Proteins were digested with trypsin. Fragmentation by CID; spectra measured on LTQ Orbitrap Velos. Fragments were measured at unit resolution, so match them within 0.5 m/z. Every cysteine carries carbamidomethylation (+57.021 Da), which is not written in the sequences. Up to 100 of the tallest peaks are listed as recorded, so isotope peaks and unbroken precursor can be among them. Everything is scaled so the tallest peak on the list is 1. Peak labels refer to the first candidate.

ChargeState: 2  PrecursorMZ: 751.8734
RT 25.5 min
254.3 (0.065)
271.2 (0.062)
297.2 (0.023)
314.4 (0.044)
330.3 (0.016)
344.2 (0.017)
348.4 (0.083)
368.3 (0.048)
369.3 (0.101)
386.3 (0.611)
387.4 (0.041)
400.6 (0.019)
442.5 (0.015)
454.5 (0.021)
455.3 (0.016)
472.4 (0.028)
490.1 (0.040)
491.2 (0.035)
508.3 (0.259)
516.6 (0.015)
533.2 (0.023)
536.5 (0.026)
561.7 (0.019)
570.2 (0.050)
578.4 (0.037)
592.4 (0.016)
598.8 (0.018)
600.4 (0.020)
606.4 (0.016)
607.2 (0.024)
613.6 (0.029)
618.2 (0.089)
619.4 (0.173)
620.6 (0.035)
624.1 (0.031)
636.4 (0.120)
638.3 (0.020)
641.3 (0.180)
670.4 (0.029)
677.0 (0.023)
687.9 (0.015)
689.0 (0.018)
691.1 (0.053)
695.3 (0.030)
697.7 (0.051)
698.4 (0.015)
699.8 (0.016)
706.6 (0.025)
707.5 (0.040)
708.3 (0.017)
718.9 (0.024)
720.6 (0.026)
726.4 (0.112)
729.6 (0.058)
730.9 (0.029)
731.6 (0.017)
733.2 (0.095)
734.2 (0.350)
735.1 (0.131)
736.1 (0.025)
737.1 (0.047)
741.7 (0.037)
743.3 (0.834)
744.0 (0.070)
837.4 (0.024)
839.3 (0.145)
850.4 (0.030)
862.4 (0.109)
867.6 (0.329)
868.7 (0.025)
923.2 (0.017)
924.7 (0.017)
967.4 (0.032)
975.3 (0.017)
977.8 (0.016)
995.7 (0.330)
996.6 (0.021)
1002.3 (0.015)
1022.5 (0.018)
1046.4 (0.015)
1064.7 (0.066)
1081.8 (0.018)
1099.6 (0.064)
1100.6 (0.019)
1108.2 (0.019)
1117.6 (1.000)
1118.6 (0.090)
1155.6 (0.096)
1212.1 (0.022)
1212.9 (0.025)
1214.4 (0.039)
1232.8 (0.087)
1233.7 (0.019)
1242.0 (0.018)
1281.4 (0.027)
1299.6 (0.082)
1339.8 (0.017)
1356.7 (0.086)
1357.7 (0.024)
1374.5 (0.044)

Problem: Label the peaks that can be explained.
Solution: 1117.6 y11, 743.3 p-H2O++, 386.3 b3, 995.7 b9, 867.6 b8, 508.3 y5, 641.3 b6, 619.4 y6-NH3, 636.4 y6, 726.4 a7, 862.4 y8, 369.3 b3-NH3, 1155.6 b10, 1118.6 y11 iso1, 618.2 y6-H2O, 1232.8 y12, 1356.7 b13, 348.4 y4, 1299.6 b12, 254.3 b2-NH3, 1099.6 y11-H2O, 271.2 b2, 368.3 b3-H2O, 387.4 b3 iso1, 620.6 y6-NH3 iso1, 850.4 b8-NH3, 868.7 b8 iso1, 1357.7 b13 iso1, 996.6 b9 iso1, 1233.7 y12 iso1

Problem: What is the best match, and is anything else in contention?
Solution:
* NRDPSALLQCGSGK 99%

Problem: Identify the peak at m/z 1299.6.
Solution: m/z 1299.6 is identified as b12, representing the first 12 residues (NRDPSALLQCGS), charge 1+.

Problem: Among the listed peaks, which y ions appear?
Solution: y4, y5, y6, y8, y11 and y12.

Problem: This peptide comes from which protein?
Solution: Uncharacterized protein (BN1708_010554, A0A0G4KSV6), residues 164 to 177 (other genes whose proteins hold it: 1).